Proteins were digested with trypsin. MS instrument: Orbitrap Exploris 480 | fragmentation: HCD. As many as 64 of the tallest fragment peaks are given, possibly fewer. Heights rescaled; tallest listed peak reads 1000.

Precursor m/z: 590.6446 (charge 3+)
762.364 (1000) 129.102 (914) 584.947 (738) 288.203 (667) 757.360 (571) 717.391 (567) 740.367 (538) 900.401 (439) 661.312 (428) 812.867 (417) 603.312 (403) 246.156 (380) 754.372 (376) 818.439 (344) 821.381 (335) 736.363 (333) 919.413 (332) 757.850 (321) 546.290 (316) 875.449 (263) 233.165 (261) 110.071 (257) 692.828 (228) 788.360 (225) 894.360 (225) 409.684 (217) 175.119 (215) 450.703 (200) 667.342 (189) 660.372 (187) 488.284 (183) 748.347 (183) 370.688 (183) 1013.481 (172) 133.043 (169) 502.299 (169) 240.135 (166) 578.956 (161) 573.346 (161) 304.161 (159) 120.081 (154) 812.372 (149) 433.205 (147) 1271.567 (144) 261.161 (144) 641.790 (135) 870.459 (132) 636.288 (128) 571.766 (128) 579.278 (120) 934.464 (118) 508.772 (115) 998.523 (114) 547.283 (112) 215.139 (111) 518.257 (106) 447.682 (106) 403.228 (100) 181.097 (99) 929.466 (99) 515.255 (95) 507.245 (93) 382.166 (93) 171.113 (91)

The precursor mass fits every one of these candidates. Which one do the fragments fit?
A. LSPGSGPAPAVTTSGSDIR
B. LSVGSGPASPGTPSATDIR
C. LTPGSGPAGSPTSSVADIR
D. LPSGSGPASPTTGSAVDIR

Option D. Matched b and y ions per candidate: 5 for A, 3 for B, 6 for C and 10 for D.

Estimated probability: 90%
Assignments:
y1	175.119
y2	288.203
y3	403.228
y4	502.299
y10(2+)	508.772
y6	660.372
b8	667.342
y7	717.391
b9-H2O	736.363
b9	754.372
y8	818.439
b11-H2O	934.464
y10-H2O	998.523
Apparently also in the isolation window: KQELEEIC(cam)HDLEAR [z=3] - y2 246.156, y4 488.284, y5 603.312, y6 740.367, b7 870.459, y7 900.401, y8 1013.481, y10 1271.567